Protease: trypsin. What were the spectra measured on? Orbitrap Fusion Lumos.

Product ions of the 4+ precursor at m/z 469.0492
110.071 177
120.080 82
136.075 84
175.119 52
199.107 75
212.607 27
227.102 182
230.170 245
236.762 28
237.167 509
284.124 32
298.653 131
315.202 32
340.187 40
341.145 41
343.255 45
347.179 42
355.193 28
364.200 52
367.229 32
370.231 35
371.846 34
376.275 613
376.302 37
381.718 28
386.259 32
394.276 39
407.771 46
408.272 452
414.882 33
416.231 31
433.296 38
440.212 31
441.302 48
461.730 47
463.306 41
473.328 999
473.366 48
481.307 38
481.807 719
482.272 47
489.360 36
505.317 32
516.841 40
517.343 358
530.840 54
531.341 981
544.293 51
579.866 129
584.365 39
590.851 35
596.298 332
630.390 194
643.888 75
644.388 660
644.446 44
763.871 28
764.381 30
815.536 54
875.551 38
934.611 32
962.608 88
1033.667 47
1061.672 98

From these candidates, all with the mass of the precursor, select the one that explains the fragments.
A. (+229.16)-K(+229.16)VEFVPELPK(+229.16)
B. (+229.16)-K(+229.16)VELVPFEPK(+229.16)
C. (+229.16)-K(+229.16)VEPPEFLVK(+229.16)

Option A. Matching b and y ions: 11 for A, 6 for B and 6 for C.

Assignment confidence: 99%
Ions assigned: 120.08 immonium F; 199.11 internal-PE-CO; 227.10 internal-PE; 230.17 intact tag; 237.17 y2++; 340.19 internal-PEL; 376.28 y1; 408.27 b3++; 473.33 y2; 481.81 b4++; 531.34 b5++; 579.87 b6++; 644.39 b7++; 815.54 b3; 934.61 a4; 962.61 b4; 1061.67 b5